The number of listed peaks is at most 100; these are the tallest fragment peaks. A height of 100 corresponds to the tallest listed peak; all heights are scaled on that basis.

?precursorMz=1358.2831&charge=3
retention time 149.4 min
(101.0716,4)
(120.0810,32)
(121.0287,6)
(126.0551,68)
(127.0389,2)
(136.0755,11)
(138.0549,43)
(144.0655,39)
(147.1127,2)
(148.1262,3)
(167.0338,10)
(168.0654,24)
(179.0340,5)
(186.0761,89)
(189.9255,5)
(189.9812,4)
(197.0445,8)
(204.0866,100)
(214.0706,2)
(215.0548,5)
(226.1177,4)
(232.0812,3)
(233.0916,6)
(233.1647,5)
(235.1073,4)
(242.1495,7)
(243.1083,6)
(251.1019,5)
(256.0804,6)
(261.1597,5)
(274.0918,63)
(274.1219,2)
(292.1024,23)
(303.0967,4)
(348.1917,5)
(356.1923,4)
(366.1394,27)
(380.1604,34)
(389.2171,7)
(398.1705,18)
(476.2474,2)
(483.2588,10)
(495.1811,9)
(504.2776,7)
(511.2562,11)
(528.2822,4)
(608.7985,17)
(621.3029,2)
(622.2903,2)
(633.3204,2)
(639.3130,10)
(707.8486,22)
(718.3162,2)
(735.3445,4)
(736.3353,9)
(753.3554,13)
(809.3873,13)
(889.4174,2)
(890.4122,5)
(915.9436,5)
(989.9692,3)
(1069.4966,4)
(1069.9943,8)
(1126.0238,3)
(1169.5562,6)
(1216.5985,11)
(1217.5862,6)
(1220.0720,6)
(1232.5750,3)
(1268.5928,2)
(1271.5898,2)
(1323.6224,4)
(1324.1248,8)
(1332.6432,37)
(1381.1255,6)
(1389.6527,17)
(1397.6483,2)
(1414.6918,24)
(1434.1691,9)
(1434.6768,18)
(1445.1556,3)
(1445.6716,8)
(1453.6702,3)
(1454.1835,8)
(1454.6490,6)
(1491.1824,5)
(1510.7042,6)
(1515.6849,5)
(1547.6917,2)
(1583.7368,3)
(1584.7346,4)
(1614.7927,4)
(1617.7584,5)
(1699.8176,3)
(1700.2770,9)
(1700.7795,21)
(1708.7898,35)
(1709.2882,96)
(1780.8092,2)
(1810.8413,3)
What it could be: {"YSFLQNPQTSLC[+57.0215]FSESIPTPSNREETQQK with O-linked sugar of composition HexNAc1Hex1NeuAc1 (+656.228 Da); the site is not settled": "90%"}
Precursor neutral mass: 4071.827 Da
Assigned peaks:
ion	m/z
Imm-Q	101.0716
Imm-F	120.0810
Imm-Y	136.0755
oxonium HexNAc fragment	138.0549
oxonium HexNAc fragment	144.0655
y(1)	147.1127
oxonium HexNAc-2H2O	168.0654
oxonium HexNAc-H2O	186.0761
oxonium HexNAc	204.0866
int PQ	226.1177
b(2)-H2O	233.0916
int FL-CO	233.1647
int SF	235.1073
int LQ	242.1495
int QN	243.1083
b(2)	251.1019
int FL	261.1597
oxonium NeuAc-H2O	274.0918
int LC[+57.0215]	274.1219
oxonium NeuAc	292.1024
int SFL	348.1917
int LQN	356.1923
oxonium HexHexNAc	366.1394
b(3)-H2O	380.1604
int FLQ	389.2171
b(3)	398.1705
int SFLQ	476.2474
a(4)	483.2588
y(4)	504.2776
b(4)	511.2562
y(10)^2+	608.7985
b(5)-H2O	621.3029
b(5)-NH3	622.2903
y(5)	633.3204
b(5)	639.3130
y(12)^2+	707.8486
b(6)-H2O	735.3445
b(6)-NH3	736.3353
b(6)	753.3554
y(16)^2+	915.9436
y(18)^2+	1069.4966
y(18)^2+ isotope	1069.9943
y(19)^2+	1126.0238
y(20)^2+	1169.5562
y(10)	1216.5985
y(21)^2+	1220.0720
y(23)-H2O^2+	1323.6224
y(23)-NH3^2+	1324.1248
y(23)^2+	1332.6432
y(24)-NH3^2+	1381.1255
y(24)^2+	1389.6527
y(12)	1414.6918
y(25)-NH3^2+	1445.1556
y(25)^2+	1453.6702
y(25)^2+ isotope	1454.1835
y(14)	1614.7927
Y0^2+	1708.7898
Y0^2+ isotope	1709.2882

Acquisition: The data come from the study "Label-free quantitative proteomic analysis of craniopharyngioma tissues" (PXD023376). Taxon: Homo sapiens. Conditions of this sample: material: tumor tissue; clinical group: adamantinomatous craniopharyngioma. The protease used was trypsin. Spectra from Q Exactive Plus, fragmentation method HCD.